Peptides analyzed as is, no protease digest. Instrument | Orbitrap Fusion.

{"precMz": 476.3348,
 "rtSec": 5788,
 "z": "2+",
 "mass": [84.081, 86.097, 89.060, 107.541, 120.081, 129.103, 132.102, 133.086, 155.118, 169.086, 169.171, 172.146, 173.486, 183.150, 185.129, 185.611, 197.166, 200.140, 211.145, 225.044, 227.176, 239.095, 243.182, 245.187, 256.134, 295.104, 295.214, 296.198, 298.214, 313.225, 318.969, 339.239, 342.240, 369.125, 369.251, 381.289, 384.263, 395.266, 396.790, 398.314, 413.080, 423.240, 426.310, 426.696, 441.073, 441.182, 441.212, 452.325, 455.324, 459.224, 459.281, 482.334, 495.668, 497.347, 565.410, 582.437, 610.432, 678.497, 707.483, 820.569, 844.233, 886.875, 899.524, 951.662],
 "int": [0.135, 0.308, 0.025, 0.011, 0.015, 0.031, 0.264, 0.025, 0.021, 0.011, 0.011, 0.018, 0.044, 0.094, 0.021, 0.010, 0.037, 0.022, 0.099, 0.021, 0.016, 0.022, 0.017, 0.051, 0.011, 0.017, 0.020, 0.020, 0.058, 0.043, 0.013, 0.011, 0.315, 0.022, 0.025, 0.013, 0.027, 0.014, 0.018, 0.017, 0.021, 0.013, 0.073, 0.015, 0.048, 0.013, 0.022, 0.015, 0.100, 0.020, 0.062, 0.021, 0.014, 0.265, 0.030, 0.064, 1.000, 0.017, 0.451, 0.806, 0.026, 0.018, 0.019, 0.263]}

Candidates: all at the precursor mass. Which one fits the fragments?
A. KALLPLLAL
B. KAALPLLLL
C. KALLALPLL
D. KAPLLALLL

Which one? C, KALLALPLL. Matched b and y ion counts: 5 for A, 6 for B, 11 for C and 5 for D.

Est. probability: 99%
Assignments: 84.081 Imm-K-NH3 | 86.097 Imm-L/I | 132.102 y1 | 172.146 a2 | 183.150 internal LP-CO | 185.129 internal AL | 200.140 b2 | 211.145 internal LP | 227.176 y2-H2O | 245.187 y2 | 295.214 b3-H2O | 296.198 b3-NH3 | 298.214 internal ALL | 313.225 b3 | 342.240 y3 | 369.251 internal ALLA | 395.266 internal LALP | 398.314 a4 | 426.310 b4 | 455.324 y4 | 497.347 b5 | 582.437 a6 | 610.432 b6 | 707.483 b7 | 820.569 b8 | 951.662 precursor